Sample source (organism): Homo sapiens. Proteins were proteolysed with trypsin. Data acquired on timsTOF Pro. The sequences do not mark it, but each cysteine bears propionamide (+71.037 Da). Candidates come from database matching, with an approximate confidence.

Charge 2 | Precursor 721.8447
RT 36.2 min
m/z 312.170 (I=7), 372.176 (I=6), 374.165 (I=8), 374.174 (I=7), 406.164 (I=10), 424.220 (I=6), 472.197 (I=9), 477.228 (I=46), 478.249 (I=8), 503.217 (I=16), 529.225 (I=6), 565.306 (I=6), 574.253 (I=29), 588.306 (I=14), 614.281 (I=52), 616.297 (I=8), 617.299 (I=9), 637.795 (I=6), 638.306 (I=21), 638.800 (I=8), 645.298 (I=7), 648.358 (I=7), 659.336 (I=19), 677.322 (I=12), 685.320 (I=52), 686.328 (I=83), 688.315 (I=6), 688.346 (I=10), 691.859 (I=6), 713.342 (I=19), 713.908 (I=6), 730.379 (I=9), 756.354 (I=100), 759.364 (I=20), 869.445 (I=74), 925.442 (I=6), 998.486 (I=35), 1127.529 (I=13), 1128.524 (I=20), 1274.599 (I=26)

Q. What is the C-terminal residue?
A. That is arginine (R).

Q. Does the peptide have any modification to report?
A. No reportable modification.

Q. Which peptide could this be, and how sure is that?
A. APFEEIAAHCGAR 99%

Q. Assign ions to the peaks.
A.
756.354  y7
686.328  y12(2+)
869.445  y8
685.320  y6
614.281  y5
477.228  y4
998.486  y9
574.253  b5
1274.599  y11
713.342  p-NH3(2+)
503.217  internal-PFEE
1127.529  y10
677.322  y12-H2O(2+)
406.164  internal-FEE
616.297  internal-PFEEI
374.174  internal-PFE
637.795  y11(2+)
372.176  internal-EEI

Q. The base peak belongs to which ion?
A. The ion y7 accounts for m/z 756.354: the last 7 residues (AAHCGAR), charge 1+.

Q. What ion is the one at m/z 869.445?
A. The ion y8 gives the peak at m/z 869.445; it corresponds to the last 8 residues (IAAHCGAR), charge 1+.

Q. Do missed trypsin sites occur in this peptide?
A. None present.

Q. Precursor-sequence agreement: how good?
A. m/z (calc) = 721.8459; error = -1.7 ppm.